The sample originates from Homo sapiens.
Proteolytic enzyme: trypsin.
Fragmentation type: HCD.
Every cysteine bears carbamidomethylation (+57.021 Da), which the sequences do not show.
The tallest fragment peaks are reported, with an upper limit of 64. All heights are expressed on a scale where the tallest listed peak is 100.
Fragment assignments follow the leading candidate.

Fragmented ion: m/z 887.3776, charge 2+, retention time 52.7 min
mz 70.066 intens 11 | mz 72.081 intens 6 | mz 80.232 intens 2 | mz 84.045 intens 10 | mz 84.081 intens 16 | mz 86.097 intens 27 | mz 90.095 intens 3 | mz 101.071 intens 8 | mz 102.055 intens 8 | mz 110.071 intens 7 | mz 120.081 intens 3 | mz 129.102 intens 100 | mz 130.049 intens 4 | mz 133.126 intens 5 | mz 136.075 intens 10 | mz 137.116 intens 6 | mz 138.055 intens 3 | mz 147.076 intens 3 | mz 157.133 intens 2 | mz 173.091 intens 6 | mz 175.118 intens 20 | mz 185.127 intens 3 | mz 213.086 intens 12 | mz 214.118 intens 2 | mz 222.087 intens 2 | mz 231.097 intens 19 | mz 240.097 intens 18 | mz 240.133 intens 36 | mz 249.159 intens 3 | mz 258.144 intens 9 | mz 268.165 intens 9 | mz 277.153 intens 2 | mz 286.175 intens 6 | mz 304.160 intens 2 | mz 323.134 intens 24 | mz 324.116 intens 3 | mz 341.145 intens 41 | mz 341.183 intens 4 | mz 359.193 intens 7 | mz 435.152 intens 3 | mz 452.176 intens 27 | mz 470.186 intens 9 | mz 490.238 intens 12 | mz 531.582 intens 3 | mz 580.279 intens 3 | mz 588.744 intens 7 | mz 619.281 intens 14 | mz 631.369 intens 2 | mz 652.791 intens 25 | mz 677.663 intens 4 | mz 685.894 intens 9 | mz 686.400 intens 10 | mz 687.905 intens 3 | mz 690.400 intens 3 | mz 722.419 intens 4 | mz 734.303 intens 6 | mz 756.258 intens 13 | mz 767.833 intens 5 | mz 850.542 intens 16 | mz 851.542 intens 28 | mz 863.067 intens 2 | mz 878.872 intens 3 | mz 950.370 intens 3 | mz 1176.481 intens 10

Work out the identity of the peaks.
b3: 341.145
b4-H2O: 452.176
y10^2: 652.791
b3-H2O: 323.134
y1: 175.118
b2: 240.097
imm(K-NH3): 84.081
y4: 619.281
y3: 490.238
imm(P): 70.066
a1: 84.045
y9: 1176.481
b4: 470.186
imm(E): 102.055
imm(Q): 101.071
y9^2: 588.744
internal-TEK: 359.193
y5: 734.303
y12^2: 767.833
internal-TEK-H2O: 341.183
prec-NH3^2: 878.872
y7: 950.370
b3-NH3: 324.116
b5-H2O: 580.279
b2-H2O: 222.087
y2: 304.160

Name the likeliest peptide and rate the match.
[-17.0265]-QQTEKPESEDEWER
Probability: 99%

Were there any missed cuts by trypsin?
No missed sites.

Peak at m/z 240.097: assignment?
Peak at m/z 240.097, assigned b2: the first 2 residues (QQ), charge 1+.

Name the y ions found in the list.
y1, y2, y3, y4, y5, y7, y9, y10 and y12.